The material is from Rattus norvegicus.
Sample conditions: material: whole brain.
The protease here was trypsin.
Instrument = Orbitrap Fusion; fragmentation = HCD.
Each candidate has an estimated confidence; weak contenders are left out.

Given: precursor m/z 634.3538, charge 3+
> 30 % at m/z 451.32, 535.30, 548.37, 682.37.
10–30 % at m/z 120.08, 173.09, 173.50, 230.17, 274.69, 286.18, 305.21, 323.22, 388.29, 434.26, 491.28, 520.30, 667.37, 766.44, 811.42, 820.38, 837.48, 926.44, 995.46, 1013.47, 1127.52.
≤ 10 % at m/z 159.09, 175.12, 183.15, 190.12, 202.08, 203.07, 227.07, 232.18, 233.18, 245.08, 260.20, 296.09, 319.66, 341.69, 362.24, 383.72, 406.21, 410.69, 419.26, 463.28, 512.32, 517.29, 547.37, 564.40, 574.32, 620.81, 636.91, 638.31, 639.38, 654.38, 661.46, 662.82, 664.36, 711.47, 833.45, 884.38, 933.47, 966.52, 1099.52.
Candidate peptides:
1. (tmtpro)-ETFEDSNLLPK(tmtpro), 0.99
Theoretical neutral mass: 1900.0439 Da
Precursor error: -2.3 ppm
Intensity explained: 56%
Bonds covered: 10 of 10
Source protein: Asparagine synthetase [glutamine-hydrolyzing] (Asns, P49088)
Location: 450-460
Observed mass: 1900.040 Da
Peak labels: 120.08 [imm F] | 202.08 [internal-SN] | 203.07 [internal-DS] | 227.07 [internal-ED-H2O] | 245.08 [internal-ED] | 274.69 [y2^2] | 305.21 [intact tag] | 434.26 [b1] | 451.32 [y1] | 517.29 [b2-H2O] | 535.30 [b2] | 548.37 [y2] | 654.38 [a3] | 661.46 [y3] | 664.36 [b3-H2O] | 682.37 [b3] | 811.42 [b4] | 926.44 [b5] | 995.46 [b6-H2O] | 1013.47 [b6] | 1099.52 [a7] | 1127.52 [b7]